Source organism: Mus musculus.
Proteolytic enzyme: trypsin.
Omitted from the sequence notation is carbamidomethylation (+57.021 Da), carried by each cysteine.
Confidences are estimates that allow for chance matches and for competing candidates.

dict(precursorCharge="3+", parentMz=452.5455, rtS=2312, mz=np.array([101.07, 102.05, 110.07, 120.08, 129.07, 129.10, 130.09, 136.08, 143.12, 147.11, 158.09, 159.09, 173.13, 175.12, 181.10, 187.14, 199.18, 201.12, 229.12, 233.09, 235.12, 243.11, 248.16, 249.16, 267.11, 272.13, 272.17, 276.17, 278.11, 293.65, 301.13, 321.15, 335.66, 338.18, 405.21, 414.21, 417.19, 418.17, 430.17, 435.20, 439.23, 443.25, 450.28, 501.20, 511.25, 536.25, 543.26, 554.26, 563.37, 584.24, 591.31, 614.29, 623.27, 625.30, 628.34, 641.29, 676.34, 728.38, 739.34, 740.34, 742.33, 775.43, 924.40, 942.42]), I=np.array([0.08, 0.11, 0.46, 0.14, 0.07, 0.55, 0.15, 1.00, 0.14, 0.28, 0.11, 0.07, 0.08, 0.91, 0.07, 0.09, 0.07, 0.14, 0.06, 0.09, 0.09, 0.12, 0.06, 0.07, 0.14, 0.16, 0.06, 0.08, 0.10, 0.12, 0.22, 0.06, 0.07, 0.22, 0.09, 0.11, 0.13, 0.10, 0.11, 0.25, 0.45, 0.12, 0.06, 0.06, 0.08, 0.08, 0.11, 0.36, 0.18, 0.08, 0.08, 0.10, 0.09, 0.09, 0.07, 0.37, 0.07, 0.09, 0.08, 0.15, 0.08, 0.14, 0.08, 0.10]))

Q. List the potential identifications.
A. LYHEATSDTYR
ID confidence: near certain, 99%
Close rivals: -

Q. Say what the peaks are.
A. immonium E 102.05, immonium H 110.07, immonium Y 136.08, y1-NH3+ 158.09, y1+ 175.12, a2+ 249.16, int(HE) 267.11, b4++ 272.13, int(YH) 301.13, y2+ 338.18, b3+ 414.21, int(YHE) 430.17, y3+ 439.23, y4-H2O+ 536.25, b4+ 543.26, y4+ 554.26, b5+ 614.29, y5-H2O+ 623.27, y5+ 641.29, y6+ 742.33, y8+ 942.42

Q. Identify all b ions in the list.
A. b3, b4 and b5.

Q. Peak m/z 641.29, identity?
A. Assignment for m/z 641.29: y5+, i.e. the last 5 residues (SDTYR), charge 1+.